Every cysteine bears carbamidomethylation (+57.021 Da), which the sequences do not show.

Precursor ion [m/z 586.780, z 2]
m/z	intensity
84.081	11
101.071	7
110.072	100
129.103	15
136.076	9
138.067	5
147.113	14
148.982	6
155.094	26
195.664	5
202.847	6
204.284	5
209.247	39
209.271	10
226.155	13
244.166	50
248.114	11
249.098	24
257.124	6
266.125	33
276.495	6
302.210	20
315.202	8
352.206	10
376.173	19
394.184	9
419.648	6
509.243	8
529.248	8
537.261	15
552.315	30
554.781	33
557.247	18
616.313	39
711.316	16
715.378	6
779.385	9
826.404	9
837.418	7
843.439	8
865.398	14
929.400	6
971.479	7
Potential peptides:
1. HQQYP(+15.99)GMAPK | 0.60
2. HQQYPGM(+15.99)APK | 0.40
The doubt is over which residue is modified.
Peak labels (top candidate):
84.081	11	immonium K-NH3
101.071	7	immonium Q
110.072	100	immonium H
129.103	15	y1-H2O
136.076	9	immonium Y
138.067	5	none
147.113	14	y1
148.982	6	none
155.094	26	none
195.664	5	none
202.847	6	none
204.284	5	none
209.247	39	none
209.271	10	none
226.155	13	y2-H2O
244.166	50	y2
248.114	11	b2-H2O
249.098	24	b2-NH3
257.124	6	int. QQ
266.125	33	b2
276.495	6	none
302.210	20	none
315.202	8	y3
352.206	10	none
376.173	19	b3-H2O
394.184	9	b3
419.648	6	none
509.243	8	none
529.248	8	none
537.261	15	none
552.315	30	none
554.781	33	none
557.247	18	b4
616.313	39	y6
711.316	16	none
715.378	6	none
779.385	9	y7
826.404	9	none
837.418	7	none
843.439	8	none
865.398	14	none
929.400	6	b8
971.479	7	none

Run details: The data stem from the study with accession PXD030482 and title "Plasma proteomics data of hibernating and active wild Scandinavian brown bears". Biological source: Ursus arctos arctos. Plasma proteomics of wild subadult Scandinavian brown bears sampled during hibernation (winter) and in the active state (summer). Paired winter and summer samples from the same bears allow identification of proteins linked to hibernation physiology. Conditions of this sample: material: blood plasma (EDTA); extract: 50K MWCO filter permeate. Proteins were digested with trypsin. The instrument was Q Exactive HF, and the fragmentation method was HCD.